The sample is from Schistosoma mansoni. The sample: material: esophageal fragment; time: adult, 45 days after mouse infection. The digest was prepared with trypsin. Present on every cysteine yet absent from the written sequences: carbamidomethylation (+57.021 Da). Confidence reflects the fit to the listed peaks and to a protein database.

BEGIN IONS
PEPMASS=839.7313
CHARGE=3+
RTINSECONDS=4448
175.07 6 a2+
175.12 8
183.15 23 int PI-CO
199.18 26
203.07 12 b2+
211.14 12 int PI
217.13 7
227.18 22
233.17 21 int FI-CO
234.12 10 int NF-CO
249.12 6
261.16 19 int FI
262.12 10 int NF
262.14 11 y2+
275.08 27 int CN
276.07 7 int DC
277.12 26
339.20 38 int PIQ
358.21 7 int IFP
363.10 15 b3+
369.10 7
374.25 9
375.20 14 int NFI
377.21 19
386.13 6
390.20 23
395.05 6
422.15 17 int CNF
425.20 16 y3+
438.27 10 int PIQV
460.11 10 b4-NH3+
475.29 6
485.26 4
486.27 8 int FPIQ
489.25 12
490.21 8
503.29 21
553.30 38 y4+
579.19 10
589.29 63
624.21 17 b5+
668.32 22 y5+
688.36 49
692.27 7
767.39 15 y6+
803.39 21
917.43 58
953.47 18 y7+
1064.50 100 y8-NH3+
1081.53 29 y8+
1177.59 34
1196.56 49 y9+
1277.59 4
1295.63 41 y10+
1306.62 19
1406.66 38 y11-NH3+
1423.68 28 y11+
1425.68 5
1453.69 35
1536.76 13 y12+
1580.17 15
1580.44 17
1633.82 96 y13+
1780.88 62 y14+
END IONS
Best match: SDCNFIFPIQVDQWVDKYDK
How sure: almost certain, 99%
Alternatives: none in contention
Chemical formula: C115H165N27O35S | Error: +1.5 ppm | Matched intensity: 61% | Bonds covered: 16 of 19 | Organism: Schistosoma mansoni | Measured neutral mass: 2516.172 Da | Order taken from the database: S1-D2, N4-F5, D19-K20
Likely interfering peptide: IIFELFNDVPDTTR [z=2] - y1+ = 175.12, b2+ = 227.18, b3+ = 374.25, y3+ = 377.21, b4+ = 503.29, y5+ = 589.29, y6+ = 688.36, y7+ = 803.39, y8+ = 917.43, y10+ = 1177.59, y11+ = 1306.62, y12+ = 1453.69